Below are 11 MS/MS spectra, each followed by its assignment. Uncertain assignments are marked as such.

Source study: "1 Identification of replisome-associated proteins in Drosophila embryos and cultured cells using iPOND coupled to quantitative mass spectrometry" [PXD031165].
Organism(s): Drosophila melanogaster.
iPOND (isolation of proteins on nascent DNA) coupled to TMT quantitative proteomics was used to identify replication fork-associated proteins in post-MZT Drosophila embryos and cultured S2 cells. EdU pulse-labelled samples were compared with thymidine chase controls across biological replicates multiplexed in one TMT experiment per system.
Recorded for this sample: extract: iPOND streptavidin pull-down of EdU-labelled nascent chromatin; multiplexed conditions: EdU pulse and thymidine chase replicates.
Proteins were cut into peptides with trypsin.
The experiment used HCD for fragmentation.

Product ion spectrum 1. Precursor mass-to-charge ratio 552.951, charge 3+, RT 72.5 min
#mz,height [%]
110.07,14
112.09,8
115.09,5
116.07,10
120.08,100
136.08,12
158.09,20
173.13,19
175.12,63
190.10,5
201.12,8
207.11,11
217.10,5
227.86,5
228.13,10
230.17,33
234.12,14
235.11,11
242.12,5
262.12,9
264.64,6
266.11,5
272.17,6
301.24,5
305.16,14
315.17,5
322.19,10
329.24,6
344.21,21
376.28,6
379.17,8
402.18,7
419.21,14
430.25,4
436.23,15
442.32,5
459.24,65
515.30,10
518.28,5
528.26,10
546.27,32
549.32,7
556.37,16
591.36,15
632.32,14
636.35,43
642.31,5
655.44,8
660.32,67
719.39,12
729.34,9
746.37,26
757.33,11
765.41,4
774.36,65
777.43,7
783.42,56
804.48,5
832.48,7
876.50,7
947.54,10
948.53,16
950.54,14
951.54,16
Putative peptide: [TMT6plex]-NDSNNVFSINFR picked at isotope +1, probability 0.99
Elemental formula: C69[13C]4H111N20[15N]O23
Cleavages seen: 11 of 11
Marked peaks: 112.09 = imm. R-NH3; 120.08 = imm. F; 158.09 = y1-NH3; 173.13 = internal-SI-CO; 175.12 = y1; 201.12 = internal-SI; 207.11 = internal-FS-CO; 217.10 = internal-FS-H2O; 228.13 = internal-IN; 230.17 = tag ion; 234.12 = internal-NF-CO; 235.11 = internal-FS; 262.12 = internal-NF; 305.16 = y2-NH3; 315.17 = internal-SIN; 322.19 = y2; 344.21 = b1; 419.21 = y3-NH3; 436.23 = y3; 459.24 = b2; 518.28 = a3; 528.26 = b3-H2O; 546.27 = b3; 549.32 = y4; 632.32 = a4; 636.35 = y5; 642.31 = b4-H2O; 660.32 = b4; 746.37 = a5; 757.33 = b5-NH3; 765.41 = y6-H2O; 774.36 = b5; 783.42 = y6

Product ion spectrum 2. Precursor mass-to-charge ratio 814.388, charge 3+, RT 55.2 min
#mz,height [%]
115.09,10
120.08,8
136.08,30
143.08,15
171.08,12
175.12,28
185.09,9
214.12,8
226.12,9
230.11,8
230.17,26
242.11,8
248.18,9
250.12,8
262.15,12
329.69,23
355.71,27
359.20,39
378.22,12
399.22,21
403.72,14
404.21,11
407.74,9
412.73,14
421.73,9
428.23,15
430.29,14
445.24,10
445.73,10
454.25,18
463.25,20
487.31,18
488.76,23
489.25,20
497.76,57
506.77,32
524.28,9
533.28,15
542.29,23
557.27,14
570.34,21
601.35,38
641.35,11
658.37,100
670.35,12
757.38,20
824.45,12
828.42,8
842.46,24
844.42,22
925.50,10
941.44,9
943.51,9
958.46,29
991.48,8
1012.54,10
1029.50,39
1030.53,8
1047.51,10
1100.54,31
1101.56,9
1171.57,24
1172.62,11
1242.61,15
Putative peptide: [TMT6plex]-SIGNGPSTSAAAAANSSLES[Phospho]PSR, probability 0.99
Elemental formula: C93[13C]4H163N29[15N]O41P
Cleavages seen: 11 of 22
Marked peaks: 115.09 = internal-AA-CO; 143.08 = internal-AA; 175.12 = y1; 185.09 = internal-PS; 214.12 = internal-AAA; 230.11 = internal-SAA; 230.17 = tag ion; 242.11 = internal-GPS; 262.15 = y2; 359.20 = y3; 428.23 = y4-H3PO4; 430.29 = b2; 487.31 = b3; 557.27 = y5-H3PO4; 601.35 = b4; 641.35 = b5-NH3; 658.37 = b5; 670.35 = y6-H3PO4; 757.38 = y7-H3PO4; 824.45 = b7-H2O; 842.46 = b7; 844.42 = y8-H3PO4; 925.50 = b8-H2O; 943.51 = b8; 958.46 = y9-H3PO4; 1029.50 = y10-H3PO4; 1030.53 = b9; 1100.54 = y11-H3PO4; 1171.57 = y12-H3PO4; 1172.62 = b11; 1242.61 = y13-H3PO4

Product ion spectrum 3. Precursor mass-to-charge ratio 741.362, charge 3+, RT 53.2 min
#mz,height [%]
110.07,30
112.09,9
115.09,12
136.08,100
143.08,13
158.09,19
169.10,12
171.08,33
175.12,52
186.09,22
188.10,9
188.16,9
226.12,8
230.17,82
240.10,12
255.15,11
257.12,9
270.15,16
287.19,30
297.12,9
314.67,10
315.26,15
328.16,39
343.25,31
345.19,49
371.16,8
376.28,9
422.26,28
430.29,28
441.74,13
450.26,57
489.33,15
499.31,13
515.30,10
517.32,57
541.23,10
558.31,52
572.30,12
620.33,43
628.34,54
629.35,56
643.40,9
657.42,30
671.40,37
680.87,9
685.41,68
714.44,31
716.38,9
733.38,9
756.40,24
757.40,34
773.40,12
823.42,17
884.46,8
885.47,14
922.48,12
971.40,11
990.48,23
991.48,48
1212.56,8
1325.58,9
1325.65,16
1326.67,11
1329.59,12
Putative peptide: [TMT6plex]-GYP[Oxidation]GPTGDYGQQGAP[Oxidation]GLP[Oxidation]GR, probability 0.75; or something unlisted, probability 0.25
Marked peaks: 112.09 = imm. R-NH3; 136.08 = imm. Y; 158.09 = y1-NH3; 175.12 = y1; 230.17 = tag ion; 257.12 = internal-QGA; 287.19 = b1; 314.67 = y6++; 328.16 = y3-NH3; 345.19 = y3; 371.16 = internal-PTGD; 422.26 = a2; 450.26 = b2; 515.30 = y5; 541.23 = internal-P[Oxidation]GPTGD; 620.33 = b4; 628.34 = y6; 756.40 = y8; 884.46 = y9; 990.48 = b8

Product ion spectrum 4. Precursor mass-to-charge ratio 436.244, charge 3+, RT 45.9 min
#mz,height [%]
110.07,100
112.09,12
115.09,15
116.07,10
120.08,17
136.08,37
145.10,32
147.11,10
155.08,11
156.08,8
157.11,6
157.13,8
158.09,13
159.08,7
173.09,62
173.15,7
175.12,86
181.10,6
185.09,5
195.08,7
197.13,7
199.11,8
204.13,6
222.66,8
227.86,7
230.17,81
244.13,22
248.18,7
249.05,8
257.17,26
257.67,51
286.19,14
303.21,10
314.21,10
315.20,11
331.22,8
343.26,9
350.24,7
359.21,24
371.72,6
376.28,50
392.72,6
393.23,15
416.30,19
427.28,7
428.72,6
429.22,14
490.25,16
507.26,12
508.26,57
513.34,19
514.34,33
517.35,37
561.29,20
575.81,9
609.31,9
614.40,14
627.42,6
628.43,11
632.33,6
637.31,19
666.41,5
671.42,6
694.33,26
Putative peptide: [TMT6plex]-EMAATEIRR picked at isotope +1, probability 0.99
Elemental formula: C51[13C]4H97N16[15N]O17S
Cleavages seen: 7 of 8
Marked peaks: 112.09 = imm. R-NH3; 157.11 = y1-H2O; 158.09 = y1-NH3; 175.12 = y1; 222.66 = y3++; 230.17 = tag ion; 331.22 = y2; 359.21 = b1; 427.28 = y3-NH3; 490.25 = b2; 561.29 = b3; 632.33 = b4

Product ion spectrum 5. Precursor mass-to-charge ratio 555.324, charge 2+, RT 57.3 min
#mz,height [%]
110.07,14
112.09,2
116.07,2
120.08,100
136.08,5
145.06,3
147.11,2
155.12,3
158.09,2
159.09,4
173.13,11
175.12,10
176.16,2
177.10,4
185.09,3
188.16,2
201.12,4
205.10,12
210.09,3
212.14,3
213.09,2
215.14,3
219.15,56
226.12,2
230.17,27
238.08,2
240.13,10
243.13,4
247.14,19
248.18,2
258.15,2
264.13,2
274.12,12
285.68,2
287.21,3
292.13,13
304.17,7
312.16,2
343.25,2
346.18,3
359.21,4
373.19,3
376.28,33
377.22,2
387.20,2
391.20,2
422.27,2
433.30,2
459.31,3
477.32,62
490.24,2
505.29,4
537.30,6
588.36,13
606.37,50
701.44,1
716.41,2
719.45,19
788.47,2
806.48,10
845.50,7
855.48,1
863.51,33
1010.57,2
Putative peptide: VFGSLETK[TMT6plex], probability 0.99
Elemental formula: C48[13C]4H85N10[15N]O15
Cleavages seen: 7 of 7
Marked peaks: 120.08 = imm. F; 145.06 = internal-GS; 173.13 = internal-SL-CO; 177.10 = internal-FG-CO; 201.12 = internal-SL; 205.10 = internal-FG; 215.14 = internal-LE-CO; 219.15 = a2; 230.17 = tag ion; 240.13 = internal-GSL-H2O; 243.13 = internal-LE; 247.14 = b2; 258.15 = internal-GSL; 274.12 = internal-FGS-H2O; 292.13 = internal-FGS; 304.17 = b3; 373.19 = b4-H2O; 376.28 = y1; 391.20 = b4; 459.31 = y2-H2O; 477.32 = y2; 588.36 = y3-H2O; 606.37 = y3; 701.44 = y4-H2O; 719.45 = y4; 788.47 = y5-H2O; 806.48 = y5; 845.50 = y6-H2O; 863.51 = y6; 1010.57 = y7

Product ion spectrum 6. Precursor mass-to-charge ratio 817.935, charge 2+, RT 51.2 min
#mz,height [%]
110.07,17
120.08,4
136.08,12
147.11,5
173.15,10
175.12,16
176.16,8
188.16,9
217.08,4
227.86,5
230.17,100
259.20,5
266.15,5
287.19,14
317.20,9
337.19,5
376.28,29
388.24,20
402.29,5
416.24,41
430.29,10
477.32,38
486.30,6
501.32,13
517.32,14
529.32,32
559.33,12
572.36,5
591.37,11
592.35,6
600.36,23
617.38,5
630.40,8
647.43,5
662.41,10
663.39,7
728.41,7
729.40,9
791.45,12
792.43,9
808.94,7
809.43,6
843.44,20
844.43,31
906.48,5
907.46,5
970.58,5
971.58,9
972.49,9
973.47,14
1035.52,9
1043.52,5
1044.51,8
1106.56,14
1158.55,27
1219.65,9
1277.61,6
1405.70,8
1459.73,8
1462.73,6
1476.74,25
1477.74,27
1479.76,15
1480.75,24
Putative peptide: [TMT6plex]-GELAQDEAN[Deamidated]TK[TMT6plex], probability 0.65; or [TMT6plex]-GELAQ[Deamidated]DEANTK[TMT6plex], probability 0.35
Marked peaks for the leading candidate: 217.08 = internal-N[Deamidated]T; 230.17 = tag ion; 259.20 = a1; 287.19 = b1; 376.28 = y1; 388.24 = a2; 416.24 = b2; 477.32 = y2; 501.32 = a3; 529.32 = b3; 572.36 = a4; 592.35 = y3; 600.36 = b4; 663.39 = y4; 728.41 = b5; 792.43 = y5; 808.94 = p-H2O++; 809.43 = p-NH3++; 843.44 = b6; 907.46 = y6; 972.49 = b7; 1035.52 = y7; 1043.52 = b8; 1106.56 = y8; 1158.55 = b9; 1219.65 = y9

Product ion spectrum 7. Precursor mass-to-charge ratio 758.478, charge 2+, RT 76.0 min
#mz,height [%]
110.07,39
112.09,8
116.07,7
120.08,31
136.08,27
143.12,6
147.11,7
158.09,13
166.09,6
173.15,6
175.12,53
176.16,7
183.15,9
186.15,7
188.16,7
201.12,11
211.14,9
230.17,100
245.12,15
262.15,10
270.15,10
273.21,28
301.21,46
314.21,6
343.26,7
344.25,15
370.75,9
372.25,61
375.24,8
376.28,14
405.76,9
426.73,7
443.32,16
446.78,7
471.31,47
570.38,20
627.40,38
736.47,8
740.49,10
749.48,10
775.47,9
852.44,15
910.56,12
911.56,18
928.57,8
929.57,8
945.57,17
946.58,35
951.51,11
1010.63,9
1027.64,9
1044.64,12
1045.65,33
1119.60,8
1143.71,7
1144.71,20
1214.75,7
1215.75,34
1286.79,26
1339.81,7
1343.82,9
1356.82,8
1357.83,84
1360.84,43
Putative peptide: [TMT6plex]-AAVVGISTVILSR picked at isotope +1, probability 0.99
Elemental formula: C65[13C]4H124N17[15N]O19
Cleavages seen: 11 of 12
Marked peaks: 112.09 = imm. R-NH3; 158.09 = y1-NH3; 175.12 = y1; 230.17 = tag ion; 245.12 = y2-NH3; 262.15 = y2; 273.21 = a1; 301.21 = b1; 314.21 = internal-TVI; 344.25 = a2; 372.25 = b2; 375.24 = y3; 443.32 = a3; 471.31 = b3; 570.38 = b4; 627.40 = b5; 740.49 = b6; 775.47 = y7; 910.56 = b8-H2O; 911.56 = b8-H2O iso1; 928.57 = b8; 929.57 = b8 iso1; 945.57 = y9; 946.58 = y9 iso1; 1027.64 = b9; 1044.64 = y10; 1045.65 = y10 iso1; 1143.71 = y11; 1144.71 = y11 iso1; 1214.75 = y12; 1215.75 = y12 iso1

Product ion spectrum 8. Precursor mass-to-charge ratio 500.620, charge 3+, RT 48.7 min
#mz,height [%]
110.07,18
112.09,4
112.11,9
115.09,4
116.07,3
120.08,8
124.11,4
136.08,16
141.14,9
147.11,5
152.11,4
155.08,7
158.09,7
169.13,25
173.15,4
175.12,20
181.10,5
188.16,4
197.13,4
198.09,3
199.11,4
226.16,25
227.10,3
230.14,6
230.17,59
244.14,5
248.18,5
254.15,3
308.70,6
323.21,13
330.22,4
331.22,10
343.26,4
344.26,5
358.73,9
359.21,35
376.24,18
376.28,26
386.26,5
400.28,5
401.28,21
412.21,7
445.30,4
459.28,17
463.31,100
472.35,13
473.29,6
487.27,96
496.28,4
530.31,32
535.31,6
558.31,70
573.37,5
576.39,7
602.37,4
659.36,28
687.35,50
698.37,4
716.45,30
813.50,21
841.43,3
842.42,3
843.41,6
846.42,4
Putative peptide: [TMT6plex]-EQAEPGT[Dehydrated]ISK[TMT6plex], probability 0.90
Elemental formula: C60[13C]8H112N14[15N]2O21
Cleavages seen: 9 of 9
Marked peaks: 155.08 = internal-PG; 169.13 = internal-T[Dehydrated]I-CO; 197.13 = internal-T[Dehydrated]I; 199.11 = internal-EP-CO; 227.10 = internal-EP; 230.17 = tag ion; 254.15 = internal-GT[Dehydrated]I; 330.22 = y4++; 331.22 = a1; 358.73 = y5++; 359.21 = b1; 376.28 = y1; 445.30 = y2-H2O; 459.28 = a2; 463.31 = y2; 487.27 = b2; 530.31 = a3; 558.31 = b3; 576.39 = y3; 659.36 = a4; 687.35 = b4; 716.45 = y5; 813.50 = y6; 841.43 = b6

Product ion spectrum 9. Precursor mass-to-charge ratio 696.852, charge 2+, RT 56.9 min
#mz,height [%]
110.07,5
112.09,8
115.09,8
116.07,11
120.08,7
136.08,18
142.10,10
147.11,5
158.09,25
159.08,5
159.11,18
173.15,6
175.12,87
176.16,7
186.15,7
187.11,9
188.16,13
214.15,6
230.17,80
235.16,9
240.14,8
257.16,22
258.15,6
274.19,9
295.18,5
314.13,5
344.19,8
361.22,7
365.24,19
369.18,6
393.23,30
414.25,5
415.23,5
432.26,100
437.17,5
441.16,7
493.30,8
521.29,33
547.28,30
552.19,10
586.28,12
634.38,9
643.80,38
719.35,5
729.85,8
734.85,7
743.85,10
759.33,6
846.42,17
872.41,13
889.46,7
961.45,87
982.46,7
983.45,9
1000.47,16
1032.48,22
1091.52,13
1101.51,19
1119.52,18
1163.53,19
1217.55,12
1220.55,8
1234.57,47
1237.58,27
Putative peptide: [TMT6plex]-YQLD[Dehydrated]DDASVR, probability 0.45; or [TMT6plex]-YQLDD[Dehydrated]DASVR, probability 0.45
Marked peaks for the leading candidate: 112.09 = imm. R-NH3; 136.08 = imm. Y; 158.09 = y1-NH3; 159.08 = internal-AS; 159.11 = internal-SV-CO; 175.12 = y1; 187.11 = internal-SV; 230.17 = tag ion; 240.14 = internal-ASV-H2O; 257.16 = y2-NH3; 258.15 = internal-ASV; 274.19 = y2; 344.19 = y3-NH3; 361.22 = y3; 365.24 = a1; 393.23 = b1; 414.25 = y4-H2O; 415.23 = y4-NH3; 432.26 = y4; 441.16 = internal-LD[Dehydrated]DD; 493.30 = a2; 521.29 = b2; 547.28 = y5; 634.38 = b3; 759.33 = y7; 846.42 = b5; 872.41 = y8; 961.45 = b6; 982.46 = y9-H2O; 983.45 = y9-NH3; 1000.47 = y9; 1032.48 = b7; 1091.52 = a8; 1101.51 = b8-H2O; 1119.52 = b8

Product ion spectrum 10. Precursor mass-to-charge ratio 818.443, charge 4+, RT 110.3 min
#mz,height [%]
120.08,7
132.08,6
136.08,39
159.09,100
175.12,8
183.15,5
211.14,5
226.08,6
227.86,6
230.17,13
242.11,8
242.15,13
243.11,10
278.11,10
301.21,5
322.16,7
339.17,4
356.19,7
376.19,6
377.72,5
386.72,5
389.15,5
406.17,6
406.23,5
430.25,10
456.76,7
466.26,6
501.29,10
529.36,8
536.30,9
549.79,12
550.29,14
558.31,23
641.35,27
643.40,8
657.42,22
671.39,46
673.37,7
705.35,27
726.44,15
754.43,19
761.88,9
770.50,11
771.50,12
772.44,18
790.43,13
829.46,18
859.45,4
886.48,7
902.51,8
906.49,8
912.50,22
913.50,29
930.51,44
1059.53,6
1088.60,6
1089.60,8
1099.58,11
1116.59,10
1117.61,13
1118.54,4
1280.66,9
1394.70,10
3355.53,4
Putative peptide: [TMT6plex]-VSLQIVSDGAETVEPLLAVAAHFVTDSNR picked at isotope +3, probability 0.50; or something unlisted, probability 0.50
Marked peaks: 120.08 = imm. F; 175.12 = y1; 230.17 = tag ion; 376.19 = y3; 529.36 = b3; 657.42 = b4; 770.50 = b5; 771.50 = b5 iso1

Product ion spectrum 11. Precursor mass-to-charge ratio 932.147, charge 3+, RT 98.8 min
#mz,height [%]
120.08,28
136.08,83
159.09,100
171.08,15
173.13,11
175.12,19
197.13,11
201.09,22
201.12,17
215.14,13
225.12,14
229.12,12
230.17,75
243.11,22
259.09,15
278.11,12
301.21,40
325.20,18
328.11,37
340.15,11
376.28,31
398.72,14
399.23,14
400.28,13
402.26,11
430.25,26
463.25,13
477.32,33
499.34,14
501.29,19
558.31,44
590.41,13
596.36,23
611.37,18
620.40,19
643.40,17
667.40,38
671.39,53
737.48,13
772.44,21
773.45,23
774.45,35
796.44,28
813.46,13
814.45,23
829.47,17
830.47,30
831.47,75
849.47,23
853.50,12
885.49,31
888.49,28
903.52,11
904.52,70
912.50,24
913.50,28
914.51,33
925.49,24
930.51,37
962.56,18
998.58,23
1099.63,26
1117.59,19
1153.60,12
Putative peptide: [TMT6plex]-APPTAEELDAELDSYINDMK[TMT6plex]I picked at isotope +1, probability 0.90
Elemental formula: C117[13C]8H199N25[15N]2O42S
Cleavages seen: 9 of 20
Marked peaks: 136.08 = imm. Y; 230.17 = tag ion; 301.21 = b1; 596.36 = b4; 620.40 = y3; 667.40 = b5; 796.44 = b6; 831.47 = y5-H2O; 849.47 = y5; 925.49 = b7; 962.56 = y6; 1153.60 = b9